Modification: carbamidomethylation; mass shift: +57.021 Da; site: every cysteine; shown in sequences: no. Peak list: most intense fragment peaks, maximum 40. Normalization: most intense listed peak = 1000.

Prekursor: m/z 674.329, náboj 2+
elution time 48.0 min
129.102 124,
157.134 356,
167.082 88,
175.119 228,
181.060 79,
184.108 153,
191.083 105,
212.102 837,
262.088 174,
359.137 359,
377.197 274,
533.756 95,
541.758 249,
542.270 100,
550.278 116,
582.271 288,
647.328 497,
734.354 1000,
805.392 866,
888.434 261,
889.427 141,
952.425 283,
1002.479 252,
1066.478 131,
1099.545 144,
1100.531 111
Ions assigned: y(1) = 175.119; y(3) = 377.197; y(6) = 647.328; y(7) = 734.354; y(8) = 805.392; y(9) = 952.425; y(10) = 1066.478; y(11)^2 = 582.271; y(9)-64 = 888.434; y(10)-64 = 1002.479; a(2) = 157.134; int PN-28 = 184.108; int PN = 212.102; int PNM[Oxidation] = 359.137
Putative IDs:
1) ALPNM[Oxidation]ASGNVAMR | 99%
PTMs: oxidation on M5; Formula: C54H94N18O18S2; Calculated monoisotopic mass: 1346.6435 Da; Share of listed intensity explained: 79%; Species: Streptococcus pneumoniae; Neutral mass: 1346.643 Da

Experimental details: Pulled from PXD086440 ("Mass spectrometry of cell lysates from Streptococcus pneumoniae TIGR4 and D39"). Species listed for the study: Streptococcus pneumoniae TIGR4 and Streptococcus pneumoniae D39. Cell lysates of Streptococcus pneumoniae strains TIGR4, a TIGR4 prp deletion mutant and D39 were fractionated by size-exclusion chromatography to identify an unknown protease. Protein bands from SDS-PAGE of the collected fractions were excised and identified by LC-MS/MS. Protease for the digest: trypsin. Acquisition instrument: Q Exactive HF.